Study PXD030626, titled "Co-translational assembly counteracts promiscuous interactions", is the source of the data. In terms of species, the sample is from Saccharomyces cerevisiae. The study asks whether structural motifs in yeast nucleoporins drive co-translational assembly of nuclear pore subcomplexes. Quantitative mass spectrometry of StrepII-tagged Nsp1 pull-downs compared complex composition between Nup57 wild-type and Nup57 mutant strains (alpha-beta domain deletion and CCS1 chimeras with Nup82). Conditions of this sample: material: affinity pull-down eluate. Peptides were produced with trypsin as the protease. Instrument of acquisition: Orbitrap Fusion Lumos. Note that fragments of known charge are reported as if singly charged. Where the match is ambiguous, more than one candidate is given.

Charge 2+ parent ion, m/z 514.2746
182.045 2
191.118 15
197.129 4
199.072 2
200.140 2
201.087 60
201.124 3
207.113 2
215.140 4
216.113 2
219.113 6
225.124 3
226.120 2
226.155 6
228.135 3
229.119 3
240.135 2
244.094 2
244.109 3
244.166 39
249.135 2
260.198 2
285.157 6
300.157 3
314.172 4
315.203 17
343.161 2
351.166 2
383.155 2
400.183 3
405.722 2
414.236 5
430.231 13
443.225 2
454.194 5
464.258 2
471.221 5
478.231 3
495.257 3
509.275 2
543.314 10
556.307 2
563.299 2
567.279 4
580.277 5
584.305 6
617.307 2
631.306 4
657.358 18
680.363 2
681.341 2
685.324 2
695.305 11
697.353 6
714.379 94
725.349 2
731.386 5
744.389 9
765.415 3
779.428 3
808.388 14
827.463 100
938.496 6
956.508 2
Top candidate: AELGNLDAPK
Confidence: 99%
Mods: none
Calculated mass: 1026.5346 Da
Mass error: +0.1 ppm
Matched intensity: 72%
Bonds covered: 8 of 9
Organism: Saccharomyces cerevisiae
Precursor neutral mass: 1026.535 Da
Stretches of unproven order: P9-K10
Marked peaks: int NL-CO at 200.140, b2 at 201.087, int LD-CO at 201.124, y2-H2O at 226.155, int NL at 228.135, int LD at 229.119, y2 at 244.166, int LGN at 285.157, int ELG at 300.157, b3 at 314.172, y3 at 315.203, int NLD at 343.161, int GNLD at 400.183, y8-NH3++ at 405.722, y8++ at 414.236, y4 at 430.231, y5 at 543.314, y6 at 657.358, y7-NH3 at 697.353, y7 at 714.379, y8 at 827.463, y9-H2O at 938.496, y9 at 956.508